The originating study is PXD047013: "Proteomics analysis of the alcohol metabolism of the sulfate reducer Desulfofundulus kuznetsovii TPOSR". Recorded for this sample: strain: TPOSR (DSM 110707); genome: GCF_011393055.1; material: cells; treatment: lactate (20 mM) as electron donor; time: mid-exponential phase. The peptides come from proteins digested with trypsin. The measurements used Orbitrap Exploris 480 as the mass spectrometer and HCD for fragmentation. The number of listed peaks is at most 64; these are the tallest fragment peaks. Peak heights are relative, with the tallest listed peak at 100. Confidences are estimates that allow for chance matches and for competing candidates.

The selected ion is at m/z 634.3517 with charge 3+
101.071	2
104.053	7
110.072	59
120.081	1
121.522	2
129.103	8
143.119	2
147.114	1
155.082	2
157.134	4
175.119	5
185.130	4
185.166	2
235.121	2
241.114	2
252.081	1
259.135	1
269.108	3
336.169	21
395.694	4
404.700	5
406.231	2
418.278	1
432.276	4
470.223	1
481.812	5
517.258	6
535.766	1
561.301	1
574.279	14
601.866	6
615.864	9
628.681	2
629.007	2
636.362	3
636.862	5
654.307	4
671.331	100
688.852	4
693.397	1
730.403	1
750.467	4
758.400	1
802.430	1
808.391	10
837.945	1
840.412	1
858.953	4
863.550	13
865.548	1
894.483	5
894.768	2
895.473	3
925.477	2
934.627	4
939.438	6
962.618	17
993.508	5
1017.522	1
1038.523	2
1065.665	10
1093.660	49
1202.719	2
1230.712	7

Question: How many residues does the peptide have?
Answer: Its length is 18 residues.

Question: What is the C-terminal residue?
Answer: Arginine, R.

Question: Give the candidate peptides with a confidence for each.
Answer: LALARPGALVMHPGPMNR
Confidence in the match: 99%
Also possible: none

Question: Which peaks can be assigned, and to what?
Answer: imm M at 104.053 | imm H at 110.072 | internal PG at 155.082 | a2 at 157.134 | y1 at 175.119 | b2 at 185.130 | internal HP at 235.121 | internal MH-CO at 241.114 | y4++ at 259.135 | internal MH at 269.108 | y6++ at 336.169 | y7++ at 404.700 | b9++ at 432.276 | y8++ at 470.223 | b10++ at 481.812 | y4 at 517.258 | y5 at 574.279 | b12++ at 615.864 | parent-NH3+++ at 628.681 | y6-NH3 at 654.307 | y6 at 671.331 | y13++ at 688.852 | b8 at 750.467 | y15++ at 802.430 | y7 at 808.391 | b9 at 863.550 | y17++ at 894.483 | a10 at 934.627 | y8 at 939.438 | b10 at 962.618 | a11 at 1065.665 | b11 at 1093.660 | a12 at 1202.719 | b12 at 1230.712

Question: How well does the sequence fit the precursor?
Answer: Against the calculated m/z of 634.3502, the error is +2.4 ppm.

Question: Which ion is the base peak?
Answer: m/z 671.331, ion y6, the last 6 residues (PGPMNR), charge 1+.